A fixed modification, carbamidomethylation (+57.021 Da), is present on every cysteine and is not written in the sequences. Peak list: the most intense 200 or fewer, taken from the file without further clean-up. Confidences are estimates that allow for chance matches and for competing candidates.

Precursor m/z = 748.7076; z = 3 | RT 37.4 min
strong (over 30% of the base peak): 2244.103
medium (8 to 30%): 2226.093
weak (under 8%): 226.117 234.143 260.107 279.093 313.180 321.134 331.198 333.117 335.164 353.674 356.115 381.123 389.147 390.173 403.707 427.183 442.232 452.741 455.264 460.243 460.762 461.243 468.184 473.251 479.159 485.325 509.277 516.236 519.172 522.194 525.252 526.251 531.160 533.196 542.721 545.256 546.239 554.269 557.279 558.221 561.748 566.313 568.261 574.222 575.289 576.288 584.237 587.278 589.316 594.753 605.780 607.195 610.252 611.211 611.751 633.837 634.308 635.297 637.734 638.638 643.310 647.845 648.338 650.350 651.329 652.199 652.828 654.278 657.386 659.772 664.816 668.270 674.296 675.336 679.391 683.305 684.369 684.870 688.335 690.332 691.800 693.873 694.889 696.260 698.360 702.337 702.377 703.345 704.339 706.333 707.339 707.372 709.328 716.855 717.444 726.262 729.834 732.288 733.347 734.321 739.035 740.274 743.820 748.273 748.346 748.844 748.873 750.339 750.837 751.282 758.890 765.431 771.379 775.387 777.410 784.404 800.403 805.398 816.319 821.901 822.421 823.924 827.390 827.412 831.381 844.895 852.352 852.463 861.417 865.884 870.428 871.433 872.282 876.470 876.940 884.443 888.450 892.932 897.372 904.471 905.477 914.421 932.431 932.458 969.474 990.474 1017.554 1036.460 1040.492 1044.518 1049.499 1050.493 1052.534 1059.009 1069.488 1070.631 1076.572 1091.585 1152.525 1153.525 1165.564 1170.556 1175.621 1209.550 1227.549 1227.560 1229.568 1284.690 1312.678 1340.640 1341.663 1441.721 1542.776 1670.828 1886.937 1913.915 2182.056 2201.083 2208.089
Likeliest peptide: RPSAYMVVLGTHTEGANEPSK (99%)
Modifications: none
Elemental formula: C96H154N28O32S
Calculated mass: 2243.1005 Da
Intensity explained: 65%
Cleavages seen: 16 of 20
Precursor neutral mass: 2243.101 Da
Fragment ions:
m/z 234.143: y2
m/z 331.198: y3
m/z 353.674: b6^2
m/z 442.232: y4-H2O
m/z 452.741: b8^2
m/z 460.243: y4
m/z 509.277: b9^2
m/z 557.279: b5-H2O
m/z 575.289: b5
m/z 576.288: b5 isotope
m/z 647.845: b12-H2O^2
m/z 648.338: b12-NH3^2
m/z 698.360: b13-H2O^2
m/z 702.337: y7
m/z 703.345: y7 isotope
m/z 706.333: b6
m/z 707.339: b6 isotope
m/z 707.372: b13^2
m/z 777.410: a7
m/z 800.403: b15^2
m/z 805.398: b7
m/z 827.412: b16-NH3^2
m/z 831.381: y8
m/z 876.470: a8
m/z 892.932: b17^2
m/z 904.471: b8
m/z 905.477: b8 isotope
m/z 914.421: y9-H2O
m/z 932.431: y9
m/z 1017.554: b9
m/z 1040.492: b20-H2O^2
m/z 1044.518: y20^2
m/z 1049.499: b20^2
m/z 1069.488: y10
m/z 1152.525: y11-H2O
m/z 1153.525: y11-H2O isotope
m/z 1175.621: b11
m/z 1209.550: y12-H2O
m/z 1227.549: y12
m/z 1284.690: a12
m/z 1312.678: b12
m/z 1340.640: y13
m/z 1542.776: b14
m/z 1670.828: b16
m/z 1913.915: b18
m/z 2244.103: prec

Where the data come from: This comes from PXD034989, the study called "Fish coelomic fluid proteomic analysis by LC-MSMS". Proteins were subjected to digestion with trypsin. The instrument in this experiment was timsTOF Pro.